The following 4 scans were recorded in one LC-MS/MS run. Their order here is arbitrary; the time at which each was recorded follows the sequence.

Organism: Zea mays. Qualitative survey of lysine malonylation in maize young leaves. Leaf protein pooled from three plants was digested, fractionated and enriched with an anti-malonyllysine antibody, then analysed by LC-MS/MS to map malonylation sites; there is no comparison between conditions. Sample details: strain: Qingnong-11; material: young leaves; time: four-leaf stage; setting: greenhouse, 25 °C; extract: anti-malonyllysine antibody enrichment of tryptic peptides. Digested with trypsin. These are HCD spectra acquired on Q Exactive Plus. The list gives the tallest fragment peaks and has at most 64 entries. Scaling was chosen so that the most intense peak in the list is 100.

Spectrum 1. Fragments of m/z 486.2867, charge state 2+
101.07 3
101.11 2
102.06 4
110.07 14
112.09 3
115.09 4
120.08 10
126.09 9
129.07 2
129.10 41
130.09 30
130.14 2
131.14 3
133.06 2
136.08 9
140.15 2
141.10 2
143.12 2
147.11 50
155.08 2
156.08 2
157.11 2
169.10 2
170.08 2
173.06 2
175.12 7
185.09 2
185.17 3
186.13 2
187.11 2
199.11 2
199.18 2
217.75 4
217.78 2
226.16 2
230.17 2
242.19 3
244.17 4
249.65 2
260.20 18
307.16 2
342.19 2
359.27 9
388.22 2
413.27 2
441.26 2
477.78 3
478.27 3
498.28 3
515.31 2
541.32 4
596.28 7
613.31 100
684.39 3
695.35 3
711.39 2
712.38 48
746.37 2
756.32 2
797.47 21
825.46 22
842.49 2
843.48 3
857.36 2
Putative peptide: RANVGDVLK
P(correct): 0.99
Assignments:
147.11,y1
260.20,y2
359.27,y3
342.19,b3
441.26,b4
498.28,b5
249.65,b5(2+)
613.31,b6
307.16,b6(2+)
712.38,b7
825.46,b8
129.10,y1-H2O
130.09,y1-NH3
242.19,y2-H2O
596.28,b6-NH3
695.35,b7-NH3
413.27,a4
684.39,a7
797.47,a8
173.06,internal GD
101.11,imm(K)
112.09,imm(R-NH3)
RT (min): 9.6

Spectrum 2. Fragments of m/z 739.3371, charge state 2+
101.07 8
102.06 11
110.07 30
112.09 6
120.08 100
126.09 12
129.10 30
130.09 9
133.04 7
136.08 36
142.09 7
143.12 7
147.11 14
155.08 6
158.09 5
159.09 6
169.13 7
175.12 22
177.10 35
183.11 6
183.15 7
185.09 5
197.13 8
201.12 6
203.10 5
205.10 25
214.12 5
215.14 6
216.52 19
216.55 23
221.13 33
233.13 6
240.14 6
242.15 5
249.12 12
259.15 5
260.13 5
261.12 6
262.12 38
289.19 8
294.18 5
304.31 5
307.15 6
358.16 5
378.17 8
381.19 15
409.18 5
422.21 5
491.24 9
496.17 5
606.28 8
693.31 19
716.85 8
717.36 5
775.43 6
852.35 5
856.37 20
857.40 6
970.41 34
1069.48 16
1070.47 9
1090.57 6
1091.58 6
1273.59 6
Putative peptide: GFGFVNYSDSDAAK
P(correct): 0.99
Assignments:
147.11,y1
289.19,y3
491.24,y5
606.28,y6
693.31,y7
856.37,y8
970.41,y9
1069.48,y10
1273.59,y12
205.10,b2
262.12,b3
409.18,b4
129.10,y1-H2O
130.09,y1-NH3
201.12,y2-NH3
177.10,a2
381.19,a4
214.12,internal VN
120.08,imm(F)
136.08,imm(Y)
RT (min): 22.9

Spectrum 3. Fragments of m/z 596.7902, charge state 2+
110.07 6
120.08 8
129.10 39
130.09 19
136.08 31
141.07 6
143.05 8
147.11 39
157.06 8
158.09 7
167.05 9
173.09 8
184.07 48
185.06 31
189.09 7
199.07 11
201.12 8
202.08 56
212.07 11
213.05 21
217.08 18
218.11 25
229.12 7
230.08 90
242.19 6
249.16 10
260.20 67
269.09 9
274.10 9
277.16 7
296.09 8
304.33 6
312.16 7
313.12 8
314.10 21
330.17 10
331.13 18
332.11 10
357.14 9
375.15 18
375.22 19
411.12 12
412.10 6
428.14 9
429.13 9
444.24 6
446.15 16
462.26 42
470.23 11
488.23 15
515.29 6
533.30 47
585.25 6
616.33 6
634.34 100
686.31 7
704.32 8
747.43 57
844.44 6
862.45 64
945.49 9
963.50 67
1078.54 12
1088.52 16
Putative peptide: NDTDLTASDLK
P(correct): 0.99
Assignments:
147.11,y1
260.20,y2
375.22,y3
462.26,y4
533.30,y5
634.34,y6
747.43,y7
862.45,y8
963.50,y9
1078.54,y10
230.08,b2
331.13,b3
446.15,b4
129.10,y1-H2O
130.09,y1-NH3
242.19,y2-H2O
515.29,y5-H2O
616.33,y6-H2O
844.44,y8-H2O
945.49,y9-H2O
212.07,b2-H2O
213.05,b2-NH3
313.12,b3-H2O
314.10,b3-NH3
428.14,b4-H2O
429.13,b4-NH3
202.08,a2
173.09,internal TA
189.09,internal DT-CO
199.07,internal DT-H2O
201.12,internal DL-CO
217.08,internal DT
229.12,internal DL
274.10,internal ASD
312.16,internal TDL-H2O
330.17,internal TDL
332.11,internal DTD
375.15,internal TASD
RT (min): 12.6

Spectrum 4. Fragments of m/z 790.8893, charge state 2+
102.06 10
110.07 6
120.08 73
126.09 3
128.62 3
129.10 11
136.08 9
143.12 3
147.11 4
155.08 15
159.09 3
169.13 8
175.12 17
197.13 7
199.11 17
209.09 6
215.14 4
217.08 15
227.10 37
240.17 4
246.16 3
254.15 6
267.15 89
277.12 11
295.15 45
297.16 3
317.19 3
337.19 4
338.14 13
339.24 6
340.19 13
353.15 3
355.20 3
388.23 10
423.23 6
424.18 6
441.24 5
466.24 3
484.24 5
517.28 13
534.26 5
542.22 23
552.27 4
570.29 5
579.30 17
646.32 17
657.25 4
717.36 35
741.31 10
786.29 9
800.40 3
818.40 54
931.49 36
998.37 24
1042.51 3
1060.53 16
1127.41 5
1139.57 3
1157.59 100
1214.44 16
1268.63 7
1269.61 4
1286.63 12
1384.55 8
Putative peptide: FFEPELTAEEAAAR
P(correct): 0.99
Assignments:
175.12,y1
246.16,y2
317.19,y3
388.23,y4
517.28,y5
646.32,y6
717.36,y7
818.40,y8
931.49,y9
1060.53,y10
1157.59,y11
579.30,y11(2+)
1286.63,y12
295.15,b2
424.18,b3
800.40,y8-H2O
1139.57,y11-H2O
570.29,y11-H2O(2+)
1268.63,y12-H2O
267.15,a2
197.13,internal LT-H2O
199.11,internal EP-CO
209.09,internal EP-H2O
215.14,internal LT
227.10,internal EP
277.12,internal FE
340.19,internal PEL
441.24,internal PELT
102.06,imm(E)
120.08,imm(F)
1269.61,y12-H2O M+1
RT (min): 26.1